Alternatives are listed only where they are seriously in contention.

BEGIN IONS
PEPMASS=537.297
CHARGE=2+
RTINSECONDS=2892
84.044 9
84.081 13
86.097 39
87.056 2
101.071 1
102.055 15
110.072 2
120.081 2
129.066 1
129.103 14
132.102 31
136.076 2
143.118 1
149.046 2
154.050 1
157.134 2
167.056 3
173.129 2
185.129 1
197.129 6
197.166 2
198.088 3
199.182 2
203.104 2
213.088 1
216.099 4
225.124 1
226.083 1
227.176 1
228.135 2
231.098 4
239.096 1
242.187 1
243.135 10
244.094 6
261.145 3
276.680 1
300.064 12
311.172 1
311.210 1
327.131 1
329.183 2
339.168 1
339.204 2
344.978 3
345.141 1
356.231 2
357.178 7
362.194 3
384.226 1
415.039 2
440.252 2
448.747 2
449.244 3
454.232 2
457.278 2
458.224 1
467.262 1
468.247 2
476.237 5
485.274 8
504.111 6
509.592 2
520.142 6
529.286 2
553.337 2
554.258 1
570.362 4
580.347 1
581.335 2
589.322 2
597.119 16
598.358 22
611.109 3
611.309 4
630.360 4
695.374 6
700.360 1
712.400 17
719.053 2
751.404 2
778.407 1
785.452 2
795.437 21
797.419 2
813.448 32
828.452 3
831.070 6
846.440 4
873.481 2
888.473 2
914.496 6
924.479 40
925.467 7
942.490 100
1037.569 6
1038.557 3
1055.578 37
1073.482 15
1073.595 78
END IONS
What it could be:
* KINEINTEI: 99%
Modified residues: none
Theoretical neutral mass: 1072.5764 Da
Bonds covered: 7 of 8
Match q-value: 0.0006
From protein: Intraflagellar transport protein 81 homolog (IFT81, Q8WYA0)
Residues: 315-323
Taxon: Homo sapiens
Identified fragments:
84.044  immonium E-H2O
84.081  immonium K-NH3
86.097  immonium L/I
87.056  immonium N
102.055  immonium E
132.102  y1
198.088  int(NT-H2O)
203.104  int(TE-CO)
213.088  int(TE-H2O)
216.099  int(NT)
226.083  int(NE-H2O)
228.135  int(IN)
231.098  int(TE)
242.187  b2
243.135  y2-H2O
244.094  int(NE)
261.145  y2
311.172  int(INT-H2O)
327.131  int(NTE-H2O)
329.183  int(INT)
339.168  int(INE-H2O)
339.204  b3-NH3
345.141  int(NTE)
356.231  b3
357.178  int(INE)
362.194  y3
457.278  a4
458.224  y4-H2O
467.262  b4-H2O
468.247  b4-NH3
476.237  y4
485.274  b4
570.362  a5
580.347  b5-H2O
581.335  b5-NH3
589.322  y5
598.358  b5
695.374  b6-NH3
700.360  y6-H2O
712.400  b6
785.452  a7
795.437  b7-H2O
813.448  b7
914.496  a8
924.479  b8-H2O
925.467  b8-NH3
942.490  b8

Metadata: The sample was sourced from Homo sapiens. Sample conditions: run type: fraction series; strain: SK-N-MC expressing HLA-A*02:01; material: cells; health: Ewing sarcoma; treatment: untreated; extract: HLA class I peptides (bb7.2 immunoprecipitation); fraction: 7. No protease digestion was performed before the peptides were measured. Data acquired on Orbitrap Fusion.